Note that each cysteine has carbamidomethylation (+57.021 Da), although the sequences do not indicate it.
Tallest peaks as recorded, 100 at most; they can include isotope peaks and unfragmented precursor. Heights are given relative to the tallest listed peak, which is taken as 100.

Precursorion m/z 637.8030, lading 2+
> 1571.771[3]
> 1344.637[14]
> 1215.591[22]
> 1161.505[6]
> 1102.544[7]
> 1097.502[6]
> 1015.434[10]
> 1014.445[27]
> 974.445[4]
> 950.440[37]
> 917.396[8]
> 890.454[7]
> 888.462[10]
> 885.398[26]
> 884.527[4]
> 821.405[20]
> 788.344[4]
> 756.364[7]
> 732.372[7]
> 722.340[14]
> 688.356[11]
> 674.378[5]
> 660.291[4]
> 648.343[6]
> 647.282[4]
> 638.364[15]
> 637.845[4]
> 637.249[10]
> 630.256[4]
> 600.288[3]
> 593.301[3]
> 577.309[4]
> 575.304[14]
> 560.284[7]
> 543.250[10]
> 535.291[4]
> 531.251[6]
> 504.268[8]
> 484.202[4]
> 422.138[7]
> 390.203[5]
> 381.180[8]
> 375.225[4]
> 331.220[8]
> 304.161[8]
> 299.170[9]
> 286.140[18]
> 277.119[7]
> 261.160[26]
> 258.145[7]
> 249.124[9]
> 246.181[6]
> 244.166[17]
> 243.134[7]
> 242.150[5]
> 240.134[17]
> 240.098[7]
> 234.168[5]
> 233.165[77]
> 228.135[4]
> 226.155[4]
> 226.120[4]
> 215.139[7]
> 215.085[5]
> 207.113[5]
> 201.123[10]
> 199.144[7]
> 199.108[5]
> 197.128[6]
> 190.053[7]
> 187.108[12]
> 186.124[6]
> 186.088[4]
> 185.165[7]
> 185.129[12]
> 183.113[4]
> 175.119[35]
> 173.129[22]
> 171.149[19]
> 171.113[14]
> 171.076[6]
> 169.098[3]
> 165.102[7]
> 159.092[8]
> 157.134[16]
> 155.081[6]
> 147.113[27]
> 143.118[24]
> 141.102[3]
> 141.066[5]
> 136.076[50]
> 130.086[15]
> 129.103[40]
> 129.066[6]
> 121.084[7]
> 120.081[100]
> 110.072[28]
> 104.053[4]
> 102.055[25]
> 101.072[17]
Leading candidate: LFEYM(ox)AEEVK - very high, 99%
Elemental formula: C58H87N11O19S | Theoretical neutral mass: 1273.5900 Da | Mass error: +1.1 ppm | Intensity explained: 41% | Backbone bonds with an ion: 9 of 9 | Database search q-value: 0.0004 | Protein's organism: Trypanosoma brucei | Neutral mass: 1273.591 Da
Peak assignments:
147.113,y1
246.181,y2
375.225,y3
504.268,y4
575.304,y5
722.340,y6
885.398,y7
1014.445,y8
1161.505,y9
261.160,b2
390.203,b3
129.103,y1-H2O
130.086,y1-NH3
821.405,y7-CH4SO
233.165,a2
102.055,E immonium
104.053,M immonium
120.081,F immonium
136.076,Y immonium
121.084,F immonium 13C
234.168,a2 13C

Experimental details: organism=Trypanosoma brucei. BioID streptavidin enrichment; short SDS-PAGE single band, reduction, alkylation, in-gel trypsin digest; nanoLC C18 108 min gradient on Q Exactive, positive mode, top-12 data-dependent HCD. Sample details: material: cells; time: bloodstream form. Protease: trypsin. Instrument for these spectra: Q Exactive. Processing: isotope clusters collapsed and converted to charge 1; other peaks left as measured.